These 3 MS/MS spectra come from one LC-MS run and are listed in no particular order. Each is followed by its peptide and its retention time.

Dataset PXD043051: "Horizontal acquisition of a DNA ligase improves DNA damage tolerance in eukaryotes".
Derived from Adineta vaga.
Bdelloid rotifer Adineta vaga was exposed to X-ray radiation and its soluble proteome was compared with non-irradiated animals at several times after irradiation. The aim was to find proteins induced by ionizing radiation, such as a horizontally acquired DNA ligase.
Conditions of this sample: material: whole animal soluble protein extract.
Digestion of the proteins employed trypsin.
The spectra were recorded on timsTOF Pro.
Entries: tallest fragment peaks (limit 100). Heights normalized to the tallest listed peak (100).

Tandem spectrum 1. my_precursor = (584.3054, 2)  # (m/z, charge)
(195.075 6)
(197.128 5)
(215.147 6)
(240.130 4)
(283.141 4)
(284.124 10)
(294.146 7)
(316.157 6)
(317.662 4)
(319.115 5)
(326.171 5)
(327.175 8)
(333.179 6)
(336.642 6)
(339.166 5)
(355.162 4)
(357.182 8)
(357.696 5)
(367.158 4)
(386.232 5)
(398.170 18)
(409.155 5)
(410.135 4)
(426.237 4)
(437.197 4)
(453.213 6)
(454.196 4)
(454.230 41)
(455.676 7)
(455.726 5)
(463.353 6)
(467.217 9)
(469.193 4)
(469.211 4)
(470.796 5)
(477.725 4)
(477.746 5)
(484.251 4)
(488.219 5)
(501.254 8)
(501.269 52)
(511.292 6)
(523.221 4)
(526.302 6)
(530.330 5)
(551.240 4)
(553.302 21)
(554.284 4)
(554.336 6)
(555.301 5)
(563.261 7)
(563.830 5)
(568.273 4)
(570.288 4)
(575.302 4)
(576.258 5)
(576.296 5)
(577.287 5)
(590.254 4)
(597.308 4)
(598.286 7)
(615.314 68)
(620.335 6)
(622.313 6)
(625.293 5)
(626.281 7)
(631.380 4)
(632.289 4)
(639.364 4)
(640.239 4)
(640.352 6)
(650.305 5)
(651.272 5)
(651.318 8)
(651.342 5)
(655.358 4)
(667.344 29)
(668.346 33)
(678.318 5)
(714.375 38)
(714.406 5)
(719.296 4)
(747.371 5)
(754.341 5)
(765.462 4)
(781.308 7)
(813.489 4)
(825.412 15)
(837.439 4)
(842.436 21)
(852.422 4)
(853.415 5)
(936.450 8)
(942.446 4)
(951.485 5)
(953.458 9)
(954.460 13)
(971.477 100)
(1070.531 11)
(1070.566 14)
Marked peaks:
333.179,y(3)
501.269,y(5)
615.314,y(6)
714.375,y(7)
357.696,y(7)²⁺
842.436,y(8)
971.477,y(9)
1070.531,y(10)
197.128,b(2)
326.171,b(3)
454.230,b(4)
553.302,b(5)
667.344,b(6)
597.308,y(6)-H2O
598.286,y(6)-NH3
825.412,y(8)-NH3
953.458,y(9)-H2O
954.460,y(9)-NH3
477.725,y(9)-NH3²⁺
437.197,b(4)-NH3
650.305,b(6)-NH3
747.371,b(7)-NH3
426.237,a(4)
575.302,prec-H2O²⁺
283.141,int NPA
284.124,int PAD
355.162,int PADA
398.170,int NPAD
Top candidate: PVEQVNPADAK
ID confidence: 0.99
Eluted at 55.1 min

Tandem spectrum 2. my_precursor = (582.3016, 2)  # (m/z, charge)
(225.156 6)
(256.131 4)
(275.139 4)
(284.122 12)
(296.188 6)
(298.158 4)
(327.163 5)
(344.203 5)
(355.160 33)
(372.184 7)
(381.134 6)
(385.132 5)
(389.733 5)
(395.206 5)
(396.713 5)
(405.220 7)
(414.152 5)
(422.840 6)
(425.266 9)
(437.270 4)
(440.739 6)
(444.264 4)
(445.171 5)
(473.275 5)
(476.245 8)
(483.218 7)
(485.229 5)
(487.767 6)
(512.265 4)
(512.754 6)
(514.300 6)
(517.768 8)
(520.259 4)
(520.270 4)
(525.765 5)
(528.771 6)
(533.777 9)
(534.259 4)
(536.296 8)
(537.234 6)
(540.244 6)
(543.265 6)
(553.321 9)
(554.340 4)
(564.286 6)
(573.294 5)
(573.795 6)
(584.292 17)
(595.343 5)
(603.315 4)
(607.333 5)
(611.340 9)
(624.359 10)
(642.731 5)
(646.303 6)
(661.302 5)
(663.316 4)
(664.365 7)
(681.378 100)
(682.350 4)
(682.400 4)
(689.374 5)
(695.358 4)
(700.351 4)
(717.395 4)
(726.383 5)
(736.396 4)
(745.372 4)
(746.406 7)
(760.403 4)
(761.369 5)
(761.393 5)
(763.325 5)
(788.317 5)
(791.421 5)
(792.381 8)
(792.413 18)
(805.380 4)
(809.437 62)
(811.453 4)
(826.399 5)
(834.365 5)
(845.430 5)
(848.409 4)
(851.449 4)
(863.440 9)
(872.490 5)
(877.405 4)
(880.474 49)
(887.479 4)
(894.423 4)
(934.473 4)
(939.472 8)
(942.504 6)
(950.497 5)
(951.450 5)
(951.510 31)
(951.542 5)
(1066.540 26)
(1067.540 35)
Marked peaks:
425.266,y(3)
553.321,y(4)
624.359,y(5)
681.378,y(6)
809.437,y(7)
405.220,y(7)²⁺
880.474,y(8)
440.739,y(8)²⁺
951.510,y(9)
1066.540,y(10)
533.777,y(10)²⁺
284.122,b(3)
355.160,b(4)
483.218,b(5)
540.244,b(6)
536.296,y(4)-NH3
607.333,y(5)-NH3
664.365,y(6)-NH3
792.413,y(7)-NH3
396.713,y(7)-NH3²⁺
863.440,y(8)-NH3
934.473,y(9)-NH3
256.131,a(3)
573.294,prec-H2O²⁺
573.795,prec-NH3²⁺
Top candidate: PDAAQGAQHIR
ID confidence: 0.99
Eluted at 20.3 min

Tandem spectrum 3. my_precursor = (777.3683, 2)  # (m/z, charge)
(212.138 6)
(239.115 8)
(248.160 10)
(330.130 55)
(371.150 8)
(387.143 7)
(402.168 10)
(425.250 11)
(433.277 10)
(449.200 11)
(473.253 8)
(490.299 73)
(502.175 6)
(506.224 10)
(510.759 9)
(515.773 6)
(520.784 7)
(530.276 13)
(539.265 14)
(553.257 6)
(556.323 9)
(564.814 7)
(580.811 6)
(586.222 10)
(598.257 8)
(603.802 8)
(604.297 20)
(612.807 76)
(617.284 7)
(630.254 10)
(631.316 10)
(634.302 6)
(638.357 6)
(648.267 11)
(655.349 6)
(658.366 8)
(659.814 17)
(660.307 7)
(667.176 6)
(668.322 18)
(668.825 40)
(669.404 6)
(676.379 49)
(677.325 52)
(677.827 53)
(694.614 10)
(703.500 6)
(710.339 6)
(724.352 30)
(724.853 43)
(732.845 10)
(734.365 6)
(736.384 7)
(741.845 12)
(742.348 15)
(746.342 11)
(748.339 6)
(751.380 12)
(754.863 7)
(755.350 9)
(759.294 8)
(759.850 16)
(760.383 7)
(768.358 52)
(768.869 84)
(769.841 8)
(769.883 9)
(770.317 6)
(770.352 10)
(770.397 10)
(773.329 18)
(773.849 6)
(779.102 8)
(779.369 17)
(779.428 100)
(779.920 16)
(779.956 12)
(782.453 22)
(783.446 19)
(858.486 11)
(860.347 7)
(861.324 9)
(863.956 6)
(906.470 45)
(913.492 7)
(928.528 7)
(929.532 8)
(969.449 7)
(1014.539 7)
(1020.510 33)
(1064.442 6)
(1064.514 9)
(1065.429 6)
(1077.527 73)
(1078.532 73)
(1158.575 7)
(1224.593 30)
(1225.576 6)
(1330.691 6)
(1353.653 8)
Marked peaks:
248.160,y(2)
433.277,y(3)
490.299,y(4)
676.379,y(5)
906.470,y(7)
1020.510,y(8)
510.759,y(8)²⁺
1077.527,y(9)
539.265,y(9)²⁺
1224.593,y(10)
612.807,y(10)²⁺
1353.653,y(11)
677.325,y(11)²⁺
741.845,y(12)²⁺
330.130,b(3)
648.267,b(6)
1064.442,b(9)
658.366,y(5)-H2O
603.802,y(10)-H2O²⁺
604.297,y(10)-NH3²⁺
668.322,y(11)-H2O²⁺
732.845,y(12)-H2O²⁺
630.254,b(6)-H2O
759.294,b(7)-H2O
860.347,b(8)-H2O
861.324,b(8)-NH3
768.358,prec-H2O²⁺
530.276,int TWGK[Carbamidomethyl]
677.827,y(11)²⁺ iso1
742.348,y(12)²⁺ iso1
1078.532,y(9) iso1
Top candidate: AEEFGNETWGK[Carbamidomethyl]TK
ID confidence: 0.90
Eluted at 25.4 min